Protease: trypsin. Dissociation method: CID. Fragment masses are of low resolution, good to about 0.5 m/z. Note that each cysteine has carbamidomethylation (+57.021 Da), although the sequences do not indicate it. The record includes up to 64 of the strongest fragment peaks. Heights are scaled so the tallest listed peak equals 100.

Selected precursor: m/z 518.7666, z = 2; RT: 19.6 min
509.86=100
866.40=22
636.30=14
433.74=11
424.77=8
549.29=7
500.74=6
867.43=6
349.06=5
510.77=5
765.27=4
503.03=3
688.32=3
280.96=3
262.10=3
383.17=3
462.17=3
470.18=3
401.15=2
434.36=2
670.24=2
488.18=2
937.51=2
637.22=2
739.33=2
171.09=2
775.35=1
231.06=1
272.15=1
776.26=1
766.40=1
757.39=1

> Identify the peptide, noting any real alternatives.
VATESSLSSR
Chance of being right: 99%
Other possibilities: -

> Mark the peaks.
b(2) (171.09); y(2) (262.10); b(3) (272.15); y(3) (349.06); b(4) (401.15); y(8)-H2O++ (424.77); y(8)++ (433.74); y(4) (462.17); b(5)-H2O (470.18); b(5) (488.18); precursor-H2O++ (509.86); y(5) (549.29); y(6) (636.30); y(6) iso1 (637.22); b(7)-H2O (670.24); b(7) (688.32); y(7) (765.27); y(7) iso1 (766.40); b(8) (775.35); y(8) (866.40); y(8) iso1 (867.43)